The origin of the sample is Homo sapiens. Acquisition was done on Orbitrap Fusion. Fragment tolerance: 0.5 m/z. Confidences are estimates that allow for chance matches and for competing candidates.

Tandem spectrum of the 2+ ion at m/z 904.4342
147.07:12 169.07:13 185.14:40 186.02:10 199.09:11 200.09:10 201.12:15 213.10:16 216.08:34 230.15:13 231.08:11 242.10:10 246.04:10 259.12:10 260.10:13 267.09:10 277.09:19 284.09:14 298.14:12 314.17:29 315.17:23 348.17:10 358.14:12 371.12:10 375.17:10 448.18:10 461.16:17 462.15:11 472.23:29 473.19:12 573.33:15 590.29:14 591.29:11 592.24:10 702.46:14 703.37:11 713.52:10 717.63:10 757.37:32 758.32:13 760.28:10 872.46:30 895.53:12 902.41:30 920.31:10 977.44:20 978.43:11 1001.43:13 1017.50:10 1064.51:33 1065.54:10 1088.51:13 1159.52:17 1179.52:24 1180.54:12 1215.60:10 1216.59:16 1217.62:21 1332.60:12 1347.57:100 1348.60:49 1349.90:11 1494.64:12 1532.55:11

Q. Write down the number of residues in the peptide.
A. 17 residues long.

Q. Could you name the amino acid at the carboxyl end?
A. R = arginine.

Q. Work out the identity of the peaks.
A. 185.14 -> y1 or b2, 314.17 -> b3, 461.16 -> b4, 590.29 -> y11++, 757.37 -> y7, 758.32 -> y7 13C, 895.53 -> precursor-H2O++, 902.41 -> y8-H2O, 920.31 -> y8, 977.44 -> y9, 978.43 -> y9 13C, 1064.51 -> y10, 1065.54 -> y10 13C, 1179.52 -> y11, 1180.54 -> y11 13C, 1347.57 -> y13, 1348.60 -> y13 13C, 1494.64 -> y14

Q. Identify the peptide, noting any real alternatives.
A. LAEM[Oxidation]PADSGYPAYLGAR[Label:13C(6)15N(4)] [0.99]

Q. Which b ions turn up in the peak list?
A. b3 and b4.